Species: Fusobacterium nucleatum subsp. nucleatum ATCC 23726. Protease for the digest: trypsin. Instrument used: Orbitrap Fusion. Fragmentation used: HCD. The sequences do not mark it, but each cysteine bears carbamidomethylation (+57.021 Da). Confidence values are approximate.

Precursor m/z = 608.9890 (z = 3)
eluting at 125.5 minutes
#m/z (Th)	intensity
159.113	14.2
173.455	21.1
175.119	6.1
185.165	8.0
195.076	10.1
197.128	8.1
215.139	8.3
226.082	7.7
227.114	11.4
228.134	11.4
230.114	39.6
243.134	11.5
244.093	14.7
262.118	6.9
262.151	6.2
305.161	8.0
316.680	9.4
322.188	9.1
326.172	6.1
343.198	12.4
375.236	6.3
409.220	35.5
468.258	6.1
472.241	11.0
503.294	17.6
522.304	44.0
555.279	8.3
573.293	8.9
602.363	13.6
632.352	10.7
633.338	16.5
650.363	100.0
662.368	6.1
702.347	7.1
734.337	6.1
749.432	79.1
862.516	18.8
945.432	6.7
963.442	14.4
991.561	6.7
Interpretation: TQLETFNELVQLSRF
Match confidence: 0.99
Lower-ranked matches: nothing close
PTMs: none
Molecular formula: C82H129N21O26
Theoretical neutral mass: 1823.9418 Da
Intensity explained: 78%
Backbone bonds with an ion: 11 of 14
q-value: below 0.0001
Source protein: 2-hydroxyglutaryl-CoA dehydratase D-component (hgdB, D5RC19)
Taxon: Fusobacterium nucleatum
Precursor neutral mass: 1823.945 Da
Fragment matches:
- 215.14: internal LE-CO
- 226.08: internal NE-H2O
- 228.13: internal VQ
- 230.11: b_2
- 243.13: internal LE
- 244.09: internal NE
- 262.12: internal FN
- 305.16: y_2-NH3
- 316.68: y_5-H2O 2+
- 322.19: y_2
- 326.17: b_3-NH3
- 343.20: b_3
- 409.22: y_3
- 472.24: b_4
- 522.30: y_4
- 555.28: b_5-H2O
- 573.29: b_5
- 632.35: y_5-H2O
- 633.34: y_5-NH3
- 650.36: y_5
- 702.35: b_6-H2O
- 749.43: y_6
- 862.52: y_7
- 945.43: b_8-H2O
- 963.44: b_8
- 991.56: y_8